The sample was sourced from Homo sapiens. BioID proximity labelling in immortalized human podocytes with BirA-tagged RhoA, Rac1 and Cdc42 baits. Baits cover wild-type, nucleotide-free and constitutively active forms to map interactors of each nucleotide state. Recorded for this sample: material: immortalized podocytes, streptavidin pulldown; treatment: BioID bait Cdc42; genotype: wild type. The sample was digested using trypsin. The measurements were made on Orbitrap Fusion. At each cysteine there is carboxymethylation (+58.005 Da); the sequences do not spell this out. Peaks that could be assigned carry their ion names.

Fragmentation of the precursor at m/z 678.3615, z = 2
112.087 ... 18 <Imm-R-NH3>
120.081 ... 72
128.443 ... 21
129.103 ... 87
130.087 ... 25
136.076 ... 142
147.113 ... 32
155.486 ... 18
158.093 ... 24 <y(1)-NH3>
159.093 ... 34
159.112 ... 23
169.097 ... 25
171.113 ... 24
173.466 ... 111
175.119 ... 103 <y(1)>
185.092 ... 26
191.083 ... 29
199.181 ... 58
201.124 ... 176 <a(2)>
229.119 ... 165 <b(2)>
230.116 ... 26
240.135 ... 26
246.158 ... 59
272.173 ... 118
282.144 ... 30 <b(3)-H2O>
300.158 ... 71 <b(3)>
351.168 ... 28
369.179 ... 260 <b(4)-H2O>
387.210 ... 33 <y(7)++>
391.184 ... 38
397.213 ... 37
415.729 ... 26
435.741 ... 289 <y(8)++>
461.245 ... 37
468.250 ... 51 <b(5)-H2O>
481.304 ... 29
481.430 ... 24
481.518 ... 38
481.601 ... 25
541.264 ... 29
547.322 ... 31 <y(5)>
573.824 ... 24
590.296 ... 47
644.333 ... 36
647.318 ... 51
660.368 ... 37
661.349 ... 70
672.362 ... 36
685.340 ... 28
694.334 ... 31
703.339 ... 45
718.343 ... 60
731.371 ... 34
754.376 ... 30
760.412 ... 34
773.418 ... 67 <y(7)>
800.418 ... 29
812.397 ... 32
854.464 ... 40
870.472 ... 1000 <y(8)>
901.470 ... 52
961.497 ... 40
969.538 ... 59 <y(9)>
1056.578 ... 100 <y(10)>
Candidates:
1. DLASVPPELTASR (0.99)
Modified residues: none
Elemental formula: C58H98N16O21
Calculated mass: 1354.7092 Da
Precursor error: -0.6 ppm
Cleavages seen: 7 of 12
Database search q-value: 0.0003
Source protein: Segment polarity protein dishevelled homolog DVL-3 (DVL3, Q92997)
Location: 686-698